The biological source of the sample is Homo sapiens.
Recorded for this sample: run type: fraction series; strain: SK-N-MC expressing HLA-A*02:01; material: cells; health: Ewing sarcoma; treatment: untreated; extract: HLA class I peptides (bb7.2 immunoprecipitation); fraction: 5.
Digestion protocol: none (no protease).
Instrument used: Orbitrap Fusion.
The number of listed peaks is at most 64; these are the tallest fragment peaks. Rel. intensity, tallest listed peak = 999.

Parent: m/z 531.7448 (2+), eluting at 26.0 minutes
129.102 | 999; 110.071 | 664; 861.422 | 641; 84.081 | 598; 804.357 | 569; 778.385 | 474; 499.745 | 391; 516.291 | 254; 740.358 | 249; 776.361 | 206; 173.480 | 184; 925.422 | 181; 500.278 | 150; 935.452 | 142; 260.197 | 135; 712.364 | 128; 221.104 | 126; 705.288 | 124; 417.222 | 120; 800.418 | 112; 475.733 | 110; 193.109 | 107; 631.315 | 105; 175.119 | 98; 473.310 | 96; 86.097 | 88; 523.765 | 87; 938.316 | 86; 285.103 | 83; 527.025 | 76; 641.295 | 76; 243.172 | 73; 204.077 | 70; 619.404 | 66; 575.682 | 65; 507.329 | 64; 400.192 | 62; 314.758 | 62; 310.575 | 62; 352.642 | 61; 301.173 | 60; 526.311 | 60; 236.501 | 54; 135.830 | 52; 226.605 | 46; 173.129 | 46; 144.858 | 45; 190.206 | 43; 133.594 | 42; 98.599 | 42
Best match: HM(ox)FDVGGQR (prob. 99%)
Modified residues: oxidation on M2; Chemical formula: C44H67N15O14S; Theoretical neutral mass: 1061.4713 Da; Precursor error: +3.6 ppm; Share of listed intensity explained: 37%; Bonds covered: 6 of 8; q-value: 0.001; Measured neutral mass: 1061.475 Da; Stretches of unproven order: G6-Q8
Peak annotations:
m/z 175.119: y1
m/z 417.222: y4
m/z 516.291: y5
m/z 631.315: y6
m/z 778.385: y7
m/z 925.422: y8
m/z 285.103: b2
m/z 400.192: y4-NH3
m/z 861.422: y8-CH4SO
m/z 221.104: b2-CH4SO
m/z 499.745: precursor-CH4SO^2
m/z 110.071: imm H